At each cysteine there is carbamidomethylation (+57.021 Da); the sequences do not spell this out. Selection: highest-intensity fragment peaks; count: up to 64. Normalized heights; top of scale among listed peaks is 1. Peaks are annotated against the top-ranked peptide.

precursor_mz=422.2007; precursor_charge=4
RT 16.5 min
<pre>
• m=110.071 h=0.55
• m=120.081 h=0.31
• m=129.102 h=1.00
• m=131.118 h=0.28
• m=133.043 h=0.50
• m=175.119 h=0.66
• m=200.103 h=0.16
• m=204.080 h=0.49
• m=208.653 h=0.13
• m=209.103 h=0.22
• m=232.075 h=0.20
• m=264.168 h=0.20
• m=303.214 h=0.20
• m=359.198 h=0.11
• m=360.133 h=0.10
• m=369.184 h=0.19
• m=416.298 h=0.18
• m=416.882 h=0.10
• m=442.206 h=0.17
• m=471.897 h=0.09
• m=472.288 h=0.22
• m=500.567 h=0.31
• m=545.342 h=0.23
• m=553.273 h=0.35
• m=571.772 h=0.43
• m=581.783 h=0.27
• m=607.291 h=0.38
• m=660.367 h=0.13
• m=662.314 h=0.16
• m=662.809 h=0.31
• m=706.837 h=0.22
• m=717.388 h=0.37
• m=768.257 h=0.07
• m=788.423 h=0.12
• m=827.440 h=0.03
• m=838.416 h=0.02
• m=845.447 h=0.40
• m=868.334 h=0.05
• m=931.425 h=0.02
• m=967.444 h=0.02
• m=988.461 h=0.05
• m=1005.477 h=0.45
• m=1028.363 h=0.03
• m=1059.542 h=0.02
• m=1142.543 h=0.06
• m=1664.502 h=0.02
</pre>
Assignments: y1 +R (175.119) | y2 +K (303.214) | y3 +L (416.298) | y3(2+) (208.653) | y4 +E (545.342) | y5 +D (660.367) | y6 +G (717.388) | y6(2+) (359.198) | y7 +A (788.423) | y8 +G (845.447) | y9 +C (1005.477) | y10 +H (1142.543) | y10(2+) (571.772) | y11(2+) +A (607.291) | y13(2+) +AQ (706.837) | y4-H2O(2+) (264.168) | y8-H2O (827.440) | y12-H2O(2+) (662.314) | y12-NH3(2+) (662.809) | internal AQ (200.103) | internal CA-CO (204.080) | internal AH (209.103) | internal CA (232.075) | internal CAQ (360.133) | immonium H (110.071) | immonium C(cam) (133.043)
Leading candidate: ICAQAHCGAGDELKR - firm
Modifications: only the fixed ones
Monoisotopic mass: 1684.7774 Da
Precursor mass error: -2.2 ppm
Matched intensity: 66%
Bond coverage: 12 of 14
Organism: Homo sapiens
Precursor neutral mass: 1684.774 Da
Order taken from the database: I1-C2, A3-Q4

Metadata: Source organism: Homo sapiens. TurboID streptavidin pull-down gel bands; reduction, alkylation, in-gel trypsin digestion. The digesting enzyme was trypsin. The method of fragmentation was HCD.